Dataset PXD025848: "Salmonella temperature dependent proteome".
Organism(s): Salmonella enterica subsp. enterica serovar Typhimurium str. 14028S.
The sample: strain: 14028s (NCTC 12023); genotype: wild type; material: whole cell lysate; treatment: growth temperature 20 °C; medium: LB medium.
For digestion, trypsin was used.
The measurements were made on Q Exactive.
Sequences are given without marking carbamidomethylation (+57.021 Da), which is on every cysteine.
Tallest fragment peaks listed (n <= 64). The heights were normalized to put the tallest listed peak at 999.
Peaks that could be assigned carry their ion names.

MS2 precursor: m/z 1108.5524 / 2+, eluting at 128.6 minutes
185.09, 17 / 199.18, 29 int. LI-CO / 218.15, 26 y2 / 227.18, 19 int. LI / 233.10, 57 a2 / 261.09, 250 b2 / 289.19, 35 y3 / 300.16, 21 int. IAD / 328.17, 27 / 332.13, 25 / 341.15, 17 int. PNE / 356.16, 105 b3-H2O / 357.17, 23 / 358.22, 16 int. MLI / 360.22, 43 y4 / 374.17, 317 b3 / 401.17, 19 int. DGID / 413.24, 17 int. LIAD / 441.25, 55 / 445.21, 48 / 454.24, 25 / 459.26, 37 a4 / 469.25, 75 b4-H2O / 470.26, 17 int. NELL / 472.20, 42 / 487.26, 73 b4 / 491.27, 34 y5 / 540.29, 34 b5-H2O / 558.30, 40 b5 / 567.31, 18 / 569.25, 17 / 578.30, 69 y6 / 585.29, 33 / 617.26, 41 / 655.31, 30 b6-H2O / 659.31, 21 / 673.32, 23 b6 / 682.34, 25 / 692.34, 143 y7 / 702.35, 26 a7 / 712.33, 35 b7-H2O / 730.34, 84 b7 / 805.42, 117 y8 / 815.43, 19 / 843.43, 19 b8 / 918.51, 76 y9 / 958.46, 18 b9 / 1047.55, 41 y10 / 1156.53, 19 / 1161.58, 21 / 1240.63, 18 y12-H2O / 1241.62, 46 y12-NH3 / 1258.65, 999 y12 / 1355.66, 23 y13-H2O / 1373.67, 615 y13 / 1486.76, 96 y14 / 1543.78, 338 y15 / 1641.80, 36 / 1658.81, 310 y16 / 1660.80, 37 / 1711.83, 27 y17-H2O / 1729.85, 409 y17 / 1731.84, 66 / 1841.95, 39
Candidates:
#1 EMLIADGIDPNELLNSMAAAK: high
Modified residues: none
Theoretical neutral mass: 2215.0865 Da
Error: +1.7 ppm
Cleavages seen: 17 of 20
Measured neutral mass: 2215.090 Da